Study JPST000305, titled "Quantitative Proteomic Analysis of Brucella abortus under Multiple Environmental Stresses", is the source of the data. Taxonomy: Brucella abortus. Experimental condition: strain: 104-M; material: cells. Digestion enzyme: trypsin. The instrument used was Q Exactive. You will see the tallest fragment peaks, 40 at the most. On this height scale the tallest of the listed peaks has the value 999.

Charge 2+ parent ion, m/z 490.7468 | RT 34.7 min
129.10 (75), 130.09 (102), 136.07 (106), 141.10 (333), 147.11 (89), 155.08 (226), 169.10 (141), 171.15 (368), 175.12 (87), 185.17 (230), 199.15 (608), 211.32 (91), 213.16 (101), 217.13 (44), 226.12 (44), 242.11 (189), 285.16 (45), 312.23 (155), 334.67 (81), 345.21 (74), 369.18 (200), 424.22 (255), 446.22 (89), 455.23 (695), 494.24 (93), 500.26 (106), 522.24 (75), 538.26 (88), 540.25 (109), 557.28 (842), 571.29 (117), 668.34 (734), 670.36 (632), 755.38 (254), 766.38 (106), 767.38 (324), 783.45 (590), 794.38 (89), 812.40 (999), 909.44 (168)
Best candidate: APGSPFGGYK (very strong, 99%)
Modified residues: none
Elemental formula: C46H65N11O13
Theoretical neutral mass: 979.4763 Da
Mass error: +2.8 ppm
Matched intensity: 61%
Bond coverage: 7 of 9
Neutral mass: 979.479 Da
Peak identities: y(1)+ 147.11, y(4)+ 424.22, y(5)+ 571.29, y(6)+ 668.34, y(6)++ 334.67, y(7)+ 755.38, y(8)+ 812.40, y(9)+ 909.44, y(9)++ 455.23, b(2)+ 169.10, b(3)+ 226.12, b(6)+ 557.28, y(1)-H2O+ 129.10, y(1)-NH3+ 130.09, y(7)-H2O++ 369.18, y(8)-H2O+ 794.38, y(9)-H2O++ 446.22, a(2)+ 141.10, internal PG 155.08, internal PGS 242.11, internal PFGGY 522.24, immonium Y 136.07
Likely also present: VVILGGGPNR [z=2] - y(1)+ 175.12, b(3)+ 312.23, y(5)+ 500.26, y(7)+ 670.36, y(8)+ 783.45